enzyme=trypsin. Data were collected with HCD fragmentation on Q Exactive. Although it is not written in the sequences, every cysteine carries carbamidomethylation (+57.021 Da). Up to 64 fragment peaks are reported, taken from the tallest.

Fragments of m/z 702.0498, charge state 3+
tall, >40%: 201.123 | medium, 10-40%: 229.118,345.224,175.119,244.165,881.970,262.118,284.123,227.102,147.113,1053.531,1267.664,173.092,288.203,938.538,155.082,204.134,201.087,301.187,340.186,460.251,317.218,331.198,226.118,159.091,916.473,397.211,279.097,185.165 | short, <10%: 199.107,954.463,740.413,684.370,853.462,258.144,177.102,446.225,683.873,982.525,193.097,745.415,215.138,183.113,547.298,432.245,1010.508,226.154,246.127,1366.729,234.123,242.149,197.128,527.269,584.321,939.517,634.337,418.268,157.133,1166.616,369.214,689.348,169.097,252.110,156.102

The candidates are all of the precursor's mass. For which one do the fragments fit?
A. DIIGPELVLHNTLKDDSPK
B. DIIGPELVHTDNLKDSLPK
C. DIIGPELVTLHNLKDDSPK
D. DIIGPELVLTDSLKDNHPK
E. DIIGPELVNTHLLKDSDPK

C = DIIGPELVTLHNLKDDSPK.

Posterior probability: 0.99
Fragment ions: y1 147.113; int. GP 155.082; int. TL-H2O 197.128; int. PE-CO 199.107; a2 201.123; int. TL 215.138; y2-H2O 226.154; int. PE 227.102; b2 229.118; y2 244.165; int. HN 252.110; int. GPE 284.123; y3 331.198; int. PEL 340.186; int. IGPE 397.211; y4 446.225; y9²⁺ 527.269; y11²⁺ 634.337; y12²⁺ 683.873; y12²⁺ M+1 684.370; y6 689.348; y13²⁺ 740.413; y15²⁺ 853.462; y16²⁺ 881.970; y8 916.473; y9 1053.531; y10 1166.616; y11 1267.664; y12 1366.729